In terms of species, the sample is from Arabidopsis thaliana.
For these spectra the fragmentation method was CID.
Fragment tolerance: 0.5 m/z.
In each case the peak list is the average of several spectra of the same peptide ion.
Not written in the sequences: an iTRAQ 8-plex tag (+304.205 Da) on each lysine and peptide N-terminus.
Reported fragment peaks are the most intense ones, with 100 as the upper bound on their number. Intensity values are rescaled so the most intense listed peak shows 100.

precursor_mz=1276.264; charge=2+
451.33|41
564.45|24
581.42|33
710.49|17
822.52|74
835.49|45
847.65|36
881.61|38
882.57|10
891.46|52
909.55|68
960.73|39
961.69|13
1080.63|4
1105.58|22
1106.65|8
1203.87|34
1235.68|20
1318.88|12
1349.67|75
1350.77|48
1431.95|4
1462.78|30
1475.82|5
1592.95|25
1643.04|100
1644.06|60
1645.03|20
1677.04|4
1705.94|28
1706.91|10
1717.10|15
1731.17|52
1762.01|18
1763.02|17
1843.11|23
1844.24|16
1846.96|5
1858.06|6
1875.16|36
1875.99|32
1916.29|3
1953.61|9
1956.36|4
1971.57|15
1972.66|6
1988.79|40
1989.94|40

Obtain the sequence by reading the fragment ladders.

For precursor m/z 1276.264 and charge 2+: neutral mass 2550.513 Da.

y series from the C-terminal end, starting value H2O + H+ (19.018):
y1 451.33: +432.31 = K(+304.21)
y2 564.45: +113.12 = L/I
y 847.65: +283.20 = a gap consistent with P + W
y 960.73: +113.08 = L/I
y 1643.04: +682.31 = a stretch that the mass alone does not identify
y 1843.11: +200.07 = a gap consistent with A + E, or C + P, or L/I + S, or T + V
Gap from the last y ion to MH+: 708.41 = a stretch that the mass alone does not identify

b fragments, read from the N-terminus, starting with one proton (1.007):
b2 581.42: +580.41 = a gap consistent with E + F, or E + M(+15.99), or L/I + Y, after taking off the terminal +304.21
b4 822.52: +241.10 = a gap consistent with L/I + Q
b5 909.55: +87.03 = S
b7 1105.58: +196.03 = a gap consistent with P + V
b9 1349.67: +244.09 = a gap consistent with D + E, or F + P, or L/I + M, or M(+15.99) + P
b10 1462.78: +113.11 = L/I
b 1762.01: +299.23 = a gap consistent with L/I + W
b 1875.16: +113.15 = L/I
From the end of the b ladder to the whole peptide (MH+, less water): 658.35 = a stretch that the mass alone does not identify

From b 581.42, y 1843.11 and the neutral mass: 128.00 = Q
From b 822.52, y 1843.11 and the neutral mass: 113.10 = L/I
From b 1462.78, y 960.73 and the neutral mass: 129.02 = E
From b 1762.01, y 847.65 and the neutral mass: 57.13 = G
From b 1875.16, y 564.45 and the neutral mass: 112.92 = L/I

These steps get as far as <580.41>QLS<196.03><244.09>LELGLLLK, leaving the gaps open. L is written for L/I.

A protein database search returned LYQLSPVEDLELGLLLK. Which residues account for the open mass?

- [+304.2054]-LY: calculated 580.353, observed 580.41
- PV: calculated 196.121, observed 196.03
- ED: calculated 244.070, observed 244.09
The whole peptide comes to 2550.513 Da, against 2550.513 measured.

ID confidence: very high
Fragment matches: 451.33 [y1] | 564.45 [y2] | 581.42 [b2] | 822.52 [b4] | 847.65 [y5] | 891.46 [b5-H2O] | 909.55 [b5] | 960.73 [y6] | 961.69 [y6 iso1] | 1105.58 [b7] | 1106.65 [b7 iso1] | 1349.67 [b9] | 1350.77 [b9 iso1] | 1462.78 [b10] | 1643.04 [y12] | 1644.06 [y12 iso1] | 1677.04 [a12] | 1762.01 [b13] | 1763.02 [b13 iso1] | 1843.11 [y14] | 1844.24 [y14 iso1] | 1846.96 [a14] | 1858.06 [b14-NH3] | 1875.16 [b14] | 1875.99 [b14 iso1]